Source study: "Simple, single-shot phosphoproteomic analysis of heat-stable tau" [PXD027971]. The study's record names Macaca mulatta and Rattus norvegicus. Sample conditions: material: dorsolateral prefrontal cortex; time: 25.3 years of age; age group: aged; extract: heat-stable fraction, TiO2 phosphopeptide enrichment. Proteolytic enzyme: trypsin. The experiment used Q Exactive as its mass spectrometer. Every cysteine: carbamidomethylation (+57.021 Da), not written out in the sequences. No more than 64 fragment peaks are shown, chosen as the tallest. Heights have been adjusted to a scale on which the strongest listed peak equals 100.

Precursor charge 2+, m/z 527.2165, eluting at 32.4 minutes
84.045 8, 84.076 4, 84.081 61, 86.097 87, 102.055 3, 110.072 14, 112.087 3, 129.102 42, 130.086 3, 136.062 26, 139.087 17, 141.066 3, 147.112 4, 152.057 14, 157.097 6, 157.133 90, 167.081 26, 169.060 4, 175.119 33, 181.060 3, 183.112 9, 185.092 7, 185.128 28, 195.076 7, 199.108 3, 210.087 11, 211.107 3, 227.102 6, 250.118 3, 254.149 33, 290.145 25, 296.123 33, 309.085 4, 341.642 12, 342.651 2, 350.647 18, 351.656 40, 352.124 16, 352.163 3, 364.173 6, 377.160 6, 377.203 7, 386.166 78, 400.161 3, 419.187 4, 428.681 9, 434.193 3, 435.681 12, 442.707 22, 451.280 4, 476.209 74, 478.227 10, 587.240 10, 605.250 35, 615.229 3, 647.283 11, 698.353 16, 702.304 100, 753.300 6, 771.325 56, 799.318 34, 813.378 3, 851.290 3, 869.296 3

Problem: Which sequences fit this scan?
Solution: AIS[+79.9663]PEGEDR
Conf.: confident, 99%

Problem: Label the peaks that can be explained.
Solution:
  84.045 immonium E-H2O
  86.097 immonium L/I
  102.055 immonium E
  112.087 immonium R-NH3
  157.133 a2
  175.119 y1
  185.128 b2
  199.108 internal PE-CO
  227.102 internal PE
  254.149 b3-H3PO4
  290.145 y2
  342.651 y6-H2O^2
  351.656 y6^2
  352.124 b3
  386.166 y7-H3PO4^2
  419.187 y3
  442.707 y8-H3PO4^2
  476.209 y4
  478.227 p-H3PO4^2
  587.240 y5-H2O
  605.250 y5
  702.304 y6
  771.325 y7-H3PO4
  851.290 y7-H2O
  869.296 y7

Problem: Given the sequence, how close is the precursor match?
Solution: The error is +0.8 ppm relative to the theoretical m/z of 527.2161.